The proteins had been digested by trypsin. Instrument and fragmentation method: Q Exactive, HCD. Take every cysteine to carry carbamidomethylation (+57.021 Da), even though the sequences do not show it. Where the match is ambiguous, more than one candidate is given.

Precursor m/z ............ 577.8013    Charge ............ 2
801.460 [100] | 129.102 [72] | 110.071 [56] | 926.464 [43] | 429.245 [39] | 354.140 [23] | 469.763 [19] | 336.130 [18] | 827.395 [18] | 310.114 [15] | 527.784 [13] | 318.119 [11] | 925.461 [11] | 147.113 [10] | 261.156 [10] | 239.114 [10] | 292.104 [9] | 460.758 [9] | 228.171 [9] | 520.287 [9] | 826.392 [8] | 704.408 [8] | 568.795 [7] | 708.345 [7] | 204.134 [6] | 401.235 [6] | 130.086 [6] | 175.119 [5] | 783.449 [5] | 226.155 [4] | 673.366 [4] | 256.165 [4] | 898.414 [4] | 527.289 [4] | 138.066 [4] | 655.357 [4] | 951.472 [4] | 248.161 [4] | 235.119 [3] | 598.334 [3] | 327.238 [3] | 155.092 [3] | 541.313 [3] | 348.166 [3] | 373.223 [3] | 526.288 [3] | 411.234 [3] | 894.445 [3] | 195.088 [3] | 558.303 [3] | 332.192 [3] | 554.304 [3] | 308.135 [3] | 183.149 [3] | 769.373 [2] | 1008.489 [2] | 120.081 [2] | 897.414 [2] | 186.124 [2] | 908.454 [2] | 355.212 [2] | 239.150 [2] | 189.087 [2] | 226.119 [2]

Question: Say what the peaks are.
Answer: {"801.460": "y8", "129.102": "y1-H2O", "110.071": "immonium H", "429.245": "y5", "354.140": "b3", "469.763": "y9++", "336.130": "b3-H2O", "147.113": "y1", "261.156": "y3", "239.114": "internal TH", "520.287": "y10++", "704.408": "y7", "568.795": "precursor-H2O++", "708.345": "b6-H2O", "204.134": "y2", "401.235": "y8++", "130.086": "y1-NH3", "226.155": "internal PK", "951.472": "b9", "235.119": "internal HP", "598.334": "internal PKFPAG", "541.313": "internal PKFPA", "373.223": "internal PKF", "894.445": "b8", "332.192": "y4", "1008.489": "b10", "120.081": "immonium F", "186.124": "y2-H2O", "189.087": "a2", "226.119": "internal PAG"}

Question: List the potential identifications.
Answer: DTHPKFPAGGK
Confidence: very strong, 99%

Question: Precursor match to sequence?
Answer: Computed m/z 577.8013, giving 0.0 ppm error.

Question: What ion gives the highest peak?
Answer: m/z 801.460 is labelled y8, which refers to the last 8 residues (PKFPAGGK), charge 1+.

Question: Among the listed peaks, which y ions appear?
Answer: y1, y2, y3, y4, y5, y7, y8, y9 and y10.